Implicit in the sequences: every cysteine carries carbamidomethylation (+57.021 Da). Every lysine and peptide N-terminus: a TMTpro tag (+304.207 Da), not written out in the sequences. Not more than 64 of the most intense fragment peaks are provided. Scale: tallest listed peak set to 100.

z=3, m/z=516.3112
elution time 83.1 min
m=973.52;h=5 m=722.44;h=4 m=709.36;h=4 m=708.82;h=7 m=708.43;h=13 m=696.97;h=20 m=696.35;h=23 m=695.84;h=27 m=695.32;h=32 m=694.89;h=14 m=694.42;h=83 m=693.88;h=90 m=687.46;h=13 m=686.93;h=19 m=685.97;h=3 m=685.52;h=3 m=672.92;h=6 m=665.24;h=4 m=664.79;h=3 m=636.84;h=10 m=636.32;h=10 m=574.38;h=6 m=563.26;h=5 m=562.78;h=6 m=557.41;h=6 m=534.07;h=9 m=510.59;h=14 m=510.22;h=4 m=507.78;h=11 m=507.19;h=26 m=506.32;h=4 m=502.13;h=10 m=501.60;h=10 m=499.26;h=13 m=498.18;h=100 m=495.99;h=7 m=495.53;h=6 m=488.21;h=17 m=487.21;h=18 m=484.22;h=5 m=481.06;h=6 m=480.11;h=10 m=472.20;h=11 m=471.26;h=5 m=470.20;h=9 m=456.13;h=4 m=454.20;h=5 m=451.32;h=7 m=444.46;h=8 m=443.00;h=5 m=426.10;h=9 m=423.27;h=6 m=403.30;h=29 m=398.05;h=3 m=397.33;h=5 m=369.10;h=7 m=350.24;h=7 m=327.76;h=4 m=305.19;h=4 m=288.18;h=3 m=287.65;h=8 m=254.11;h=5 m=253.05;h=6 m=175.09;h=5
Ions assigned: 686.93 is b9^2; 487.21 is y8^2; 510.59 is p-H2O^3; 636.84 is b8^2; 287.65 is b2^2; 423.27 is y3; 562.78 is b7^2; 557.41 is b2-NH3; 574.38 is b2; 175.09 is y1; 973.52 is y8; 506.32 is b6^2; 722.44 is y5
Top hit: LRPPGWIFTR
How sure: almost certain, 99%
Modifications: only the fixed ones; Formula: C68[13C]7H116N18[15N]2O15; Error: +0.8 ppm

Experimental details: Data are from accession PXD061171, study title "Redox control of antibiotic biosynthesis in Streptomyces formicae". Species of origin: Streptomyces formicae. Conditions of this sample: material: whole-cell biomass; medium: SFM agar; time: 5 days growth. Digest: trypsin. How were the spectra acquired? On Orbitrap Eclipse, using CID. Fragment masses are of low resolution, good to about 0.5 m/z.